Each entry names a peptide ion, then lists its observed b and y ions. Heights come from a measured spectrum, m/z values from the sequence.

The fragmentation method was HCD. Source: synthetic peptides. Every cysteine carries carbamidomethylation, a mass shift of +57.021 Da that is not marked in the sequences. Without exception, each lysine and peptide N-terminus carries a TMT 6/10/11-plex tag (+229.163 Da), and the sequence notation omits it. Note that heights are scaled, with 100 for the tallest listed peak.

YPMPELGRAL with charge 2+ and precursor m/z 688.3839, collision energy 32
132.102 2 y1
203.139 5 y2
378.224 4 y7++
393.234 100 b1
416.262 9 y4
490.286 3 b2
492.271 1 y9++
529.346 21 y5
587.318 28 b8++
621.327 21 b3
622.837 6 b9++
755.441 12 y7
847.422 17 b5
886.482 2 y8
960.506 3 b6
983.534 66 y9
1017.528 2 b7

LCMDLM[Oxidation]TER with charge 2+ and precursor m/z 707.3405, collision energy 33
175.119 67 y1
343.254 33 b1
503.285 11 b2
665.329 22 y5
749.352 100 b4
862.436 22 b5

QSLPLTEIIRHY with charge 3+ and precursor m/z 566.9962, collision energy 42
182.081 2 y1
319.140 14 y2
351.208 1 y5++
358.229 20 b1
445.261 79 b2
475.241 7 y3
558.345 100 b3
588.325 21 y4
655.398 5 b4
690.924 2 b10++
701.409 19 y5
768.482 11 b5
830.452 17 y6
869.529 2 b6
931.500 29 y7
998.572 3 b7
1044.584 8 y8
1141.636 4 y9

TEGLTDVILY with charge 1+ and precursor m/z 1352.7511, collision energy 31
331.218 7 b1
460.260 16 b2
517.282 14 b3
630.366 20 b4
731.414 12 b5
846.441 100 b6
945.509 54 b7
1058.593 29 b8
1171.677 8 b9